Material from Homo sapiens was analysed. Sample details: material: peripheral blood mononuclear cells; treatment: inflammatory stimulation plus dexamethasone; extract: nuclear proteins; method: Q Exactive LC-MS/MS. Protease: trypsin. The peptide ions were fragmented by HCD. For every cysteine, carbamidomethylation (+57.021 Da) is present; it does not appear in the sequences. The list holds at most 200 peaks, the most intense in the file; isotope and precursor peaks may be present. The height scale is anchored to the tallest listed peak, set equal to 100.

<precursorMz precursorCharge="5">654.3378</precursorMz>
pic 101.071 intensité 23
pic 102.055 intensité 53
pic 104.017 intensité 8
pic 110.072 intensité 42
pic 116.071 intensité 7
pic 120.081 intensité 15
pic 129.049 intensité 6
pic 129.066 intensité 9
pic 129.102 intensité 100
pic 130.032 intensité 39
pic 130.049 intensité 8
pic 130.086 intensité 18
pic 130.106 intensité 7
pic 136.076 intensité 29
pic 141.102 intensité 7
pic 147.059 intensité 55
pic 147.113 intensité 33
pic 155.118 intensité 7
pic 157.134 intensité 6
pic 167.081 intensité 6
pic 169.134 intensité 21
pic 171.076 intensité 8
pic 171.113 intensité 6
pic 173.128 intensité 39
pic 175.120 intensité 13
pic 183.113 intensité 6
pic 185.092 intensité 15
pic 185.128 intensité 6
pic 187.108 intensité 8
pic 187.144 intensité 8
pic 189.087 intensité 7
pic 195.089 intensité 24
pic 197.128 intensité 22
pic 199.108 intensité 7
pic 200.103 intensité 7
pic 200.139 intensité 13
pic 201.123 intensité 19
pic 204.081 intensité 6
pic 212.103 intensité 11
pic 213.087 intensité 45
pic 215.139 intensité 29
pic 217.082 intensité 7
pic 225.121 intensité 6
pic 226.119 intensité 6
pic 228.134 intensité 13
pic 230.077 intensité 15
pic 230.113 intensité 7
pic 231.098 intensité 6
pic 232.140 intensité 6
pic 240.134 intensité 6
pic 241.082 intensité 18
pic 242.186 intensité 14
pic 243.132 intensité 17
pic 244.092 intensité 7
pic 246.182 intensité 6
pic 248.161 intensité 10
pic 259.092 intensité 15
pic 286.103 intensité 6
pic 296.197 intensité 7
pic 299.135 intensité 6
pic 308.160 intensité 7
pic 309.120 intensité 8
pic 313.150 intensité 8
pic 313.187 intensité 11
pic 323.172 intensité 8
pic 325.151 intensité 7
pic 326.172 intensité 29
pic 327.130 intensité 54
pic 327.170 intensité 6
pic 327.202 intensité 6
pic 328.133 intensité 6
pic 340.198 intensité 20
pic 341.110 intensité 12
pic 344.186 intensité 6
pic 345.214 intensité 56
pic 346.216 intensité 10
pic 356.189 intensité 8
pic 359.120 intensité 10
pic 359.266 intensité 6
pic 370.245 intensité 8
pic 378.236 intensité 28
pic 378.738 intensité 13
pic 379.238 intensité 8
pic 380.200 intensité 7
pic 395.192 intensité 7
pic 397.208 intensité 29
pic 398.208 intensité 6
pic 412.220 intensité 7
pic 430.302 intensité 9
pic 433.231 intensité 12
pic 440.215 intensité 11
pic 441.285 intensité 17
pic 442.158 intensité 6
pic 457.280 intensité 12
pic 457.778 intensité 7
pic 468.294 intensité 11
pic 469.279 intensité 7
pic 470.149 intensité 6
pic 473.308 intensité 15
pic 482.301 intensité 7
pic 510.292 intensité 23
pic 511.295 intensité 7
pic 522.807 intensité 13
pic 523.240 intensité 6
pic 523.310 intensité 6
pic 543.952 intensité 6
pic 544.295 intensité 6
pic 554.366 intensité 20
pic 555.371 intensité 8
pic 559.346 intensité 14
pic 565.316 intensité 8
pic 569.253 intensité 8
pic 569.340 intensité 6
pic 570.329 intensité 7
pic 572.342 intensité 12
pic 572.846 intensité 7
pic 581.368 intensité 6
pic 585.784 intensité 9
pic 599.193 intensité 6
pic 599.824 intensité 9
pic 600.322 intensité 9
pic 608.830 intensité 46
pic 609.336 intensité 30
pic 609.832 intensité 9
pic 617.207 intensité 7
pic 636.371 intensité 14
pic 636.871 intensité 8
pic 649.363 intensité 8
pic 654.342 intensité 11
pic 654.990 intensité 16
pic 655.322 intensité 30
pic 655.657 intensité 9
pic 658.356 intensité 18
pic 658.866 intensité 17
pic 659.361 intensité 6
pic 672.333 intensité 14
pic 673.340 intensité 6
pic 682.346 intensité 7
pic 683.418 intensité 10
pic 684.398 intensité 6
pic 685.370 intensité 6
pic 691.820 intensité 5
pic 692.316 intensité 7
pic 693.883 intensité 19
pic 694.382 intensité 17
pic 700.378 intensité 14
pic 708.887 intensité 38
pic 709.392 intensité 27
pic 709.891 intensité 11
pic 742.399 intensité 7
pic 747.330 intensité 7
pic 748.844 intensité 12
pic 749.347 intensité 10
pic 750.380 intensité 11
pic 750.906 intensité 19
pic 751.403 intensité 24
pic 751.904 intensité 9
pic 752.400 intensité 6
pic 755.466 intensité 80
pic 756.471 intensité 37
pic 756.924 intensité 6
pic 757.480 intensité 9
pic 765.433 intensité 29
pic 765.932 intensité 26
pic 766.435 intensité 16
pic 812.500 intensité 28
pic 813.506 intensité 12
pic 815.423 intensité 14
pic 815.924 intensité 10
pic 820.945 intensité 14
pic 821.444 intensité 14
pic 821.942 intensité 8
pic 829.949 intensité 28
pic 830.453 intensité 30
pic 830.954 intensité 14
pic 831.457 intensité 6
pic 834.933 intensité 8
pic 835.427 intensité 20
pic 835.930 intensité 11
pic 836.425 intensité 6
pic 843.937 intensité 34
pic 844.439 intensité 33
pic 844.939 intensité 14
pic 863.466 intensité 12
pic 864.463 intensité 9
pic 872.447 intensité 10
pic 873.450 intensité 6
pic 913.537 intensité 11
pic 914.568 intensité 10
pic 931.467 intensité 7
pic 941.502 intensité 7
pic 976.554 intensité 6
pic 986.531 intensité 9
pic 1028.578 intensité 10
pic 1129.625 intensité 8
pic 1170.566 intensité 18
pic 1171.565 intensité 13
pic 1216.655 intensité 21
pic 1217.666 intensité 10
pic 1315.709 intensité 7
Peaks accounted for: 147.113 is y1; 248.161 is y2; 345.214 is y3; 473.308 is y4; 812.500 is y7; 913.537 is y8; 457.280 is y8++; 1028.578 is y9; 1129.625 is y10; 565.316 is y10++; 1216.655 is y11; 608.830 is y11++; 1315.709 is y12; 658.356 is y12++; 708.887 is y13++; 765.433 is y14++; 829.949 is y15++; 242.186 is b2; 370.245 is b3; 441.285 is b4; 554.366 is b5; 683.418 is b6; 941.502 is b8; 1170.566 is b11; 585.784 is b11++; 691.820 is b13++; 748.844 is b14++; 129.102 is y1-H2O; 130.086 is y1-NH3; 116.071 is y2-NH3++; 327.202 is y3-H2O; 599.824 is y11-H2O++; 649.363 is y12-H2O++; 700.378 is y13-NH3++; 756.924 is y14-NH3++; 820.945 is y15-H2O++; 654.342 is p^5; 230.077 is GGD internal; 244.092 is EGG internal; 313.150 is TPN internal; 313.187 is QAI internal; 327.130 is PDN internal; 340.198 is PNK internal; 359.120 is EGGD internal; 440.215 is PDNI internal; 442.158 is DPDN internal; 468.294 is PNKK internal; 569.253 is PDNIE internal; 682.346 is PDNIEL internal; 101.071 is Imm-Q; 102.055 is Imm-E; 328.133 is PDN internal iso1; 346.216 is y3 iso1; 457.778 is y8++ iso1; 555.371 is b5 iso1; 600.322 is y11-H2O++ iso1; 609.336 is y11++ iso1; 609.832 is y11++ iso2; 692.316 is b13++ iso1; 709.392 is y13++ iso1; 709.891 is y13++ iso2; 749.347 is b14++ iso1; 765.932 is y14++ iso1; 766.435 is y14++ iso2; 813.506 is y7 iso1; 821.444 is y15-H2O++ iso1; 821.942 is y15-H2O++ iso2; 830.453 is y15++ iso1; 830.954 is y15++ iso2; 831.457 is y15++ iso3; 1171.565 is b11 iso1; 1217.666 is y11 iso1
Best candidate: LKQAIEEEGGDPDNIELTVSTDTPNKKPTK (prob. 0.99)
Mass error: +0.3 ppm; Intensity explained: 42%; Backbone bonds with an ion: 22 of 29; Neutral mass: 3266.653 Da